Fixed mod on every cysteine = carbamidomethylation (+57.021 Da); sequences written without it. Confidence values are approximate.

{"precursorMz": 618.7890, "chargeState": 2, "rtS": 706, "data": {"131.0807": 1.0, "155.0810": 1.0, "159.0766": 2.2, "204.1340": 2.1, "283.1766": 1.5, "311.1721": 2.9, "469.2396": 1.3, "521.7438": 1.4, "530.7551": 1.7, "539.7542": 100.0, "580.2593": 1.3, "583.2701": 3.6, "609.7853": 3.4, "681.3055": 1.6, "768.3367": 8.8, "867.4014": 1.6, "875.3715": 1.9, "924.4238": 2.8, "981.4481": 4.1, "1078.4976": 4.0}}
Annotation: 204.1340 -> y2 +GK, 580.2593 -> y6, 681.3055 -> y7 +T, 768.3367 -> y8 +S, 867.4014 -> y9 +V, 924.4238 -> y10 +G, 981.4481 -> y11 +G, 1078.4976 -> y12 +P, 539.7542 -> y12^2, 583.2701 -> y13^2 +S, 159.0766 -> b2 +AS, 469.2396 -> b6, 131.0807 -> a2, 609.7853 -> parent-18^2, 155.0810 -> internal PG, 311.1721 -> internal PGGV
Rank 1: ASPGGVSTSSSDGK
Chance of being right: 0.99
Alternative assignments: none in contention
Modifications: none
Chemical formula: C48H81N15O23
Monoisotopic mass: 1235.5630 Da
Precursor mass error: +0.4 ppm
Backbone bonds with an ion: 9 of 13
Order not shown by the fragments: S9-D12, G13-K14

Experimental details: Conditions of this sample: run type: standard. Fragmentation by HCD. These are synthetic peptides, not a digest.